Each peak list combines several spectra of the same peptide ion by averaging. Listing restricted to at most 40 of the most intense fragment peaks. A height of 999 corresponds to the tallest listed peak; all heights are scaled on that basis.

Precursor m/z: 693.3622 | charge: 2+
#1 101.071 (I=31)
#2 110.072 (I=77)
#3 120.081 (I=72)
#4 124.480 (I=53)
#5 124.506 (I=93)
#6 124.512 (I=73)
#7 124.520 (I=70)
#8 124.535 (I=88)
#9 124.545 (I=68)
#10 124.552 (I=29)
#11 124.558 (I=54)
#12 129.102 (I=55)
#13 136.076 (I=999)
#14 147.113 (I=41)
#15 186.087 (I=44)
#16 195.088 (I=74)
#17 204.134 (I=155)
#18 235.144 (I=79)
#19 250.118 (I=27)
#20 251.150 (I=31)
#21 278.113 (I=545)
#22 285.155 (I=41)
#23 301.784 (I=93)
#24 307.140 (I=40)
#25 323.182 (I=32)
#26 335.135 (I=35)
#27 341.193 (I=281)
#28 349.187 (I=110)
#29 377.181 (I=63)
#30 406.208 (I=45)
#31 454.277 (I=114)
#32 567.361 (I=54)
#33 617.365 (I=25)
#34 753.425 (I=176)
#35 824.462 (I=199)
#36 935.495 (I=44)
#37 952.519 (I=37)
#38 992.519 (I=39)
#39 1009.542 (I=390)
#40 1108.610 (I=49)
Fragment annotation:
136.076	Y immonium
278.113	b3
1009.542	y10
341.193	y3
824.462	y8
753.425	y7
204.134	y2
454.277	y4
349.187	a4
110.072	H immonium
195.088	int. HG
377.181	b4
129.102	y1-H2O
567.361	y5
1108.610	y11
935.495	y9-NH3
186.087	int. GQ
147.113	y1
285.155	int. VGQ
992.519	y10-NH3
952.519	y9
323.182	y3-H2O
101.071	Q immonium
251.150	int. LH
250.118	a3
Sequence: GGYVGQAGEILHGK
ID confidence: 99%
Also possible: nothing close
PTMs: none | Molecular formula: C61H96N18O19 | Monoisotopic mass: 1384.7099 Da | Intensity explained: 80% | Bond coverage: 10 of 13 | Protein: Bifunctional protein TrpGD (trpGD, P00904) | Species: Escherichia coli | Residues the ladder does not order: G1-Y3, G8-E9

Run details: This sample is of Escherichia coli origin. Precursors were fragmented using HCD.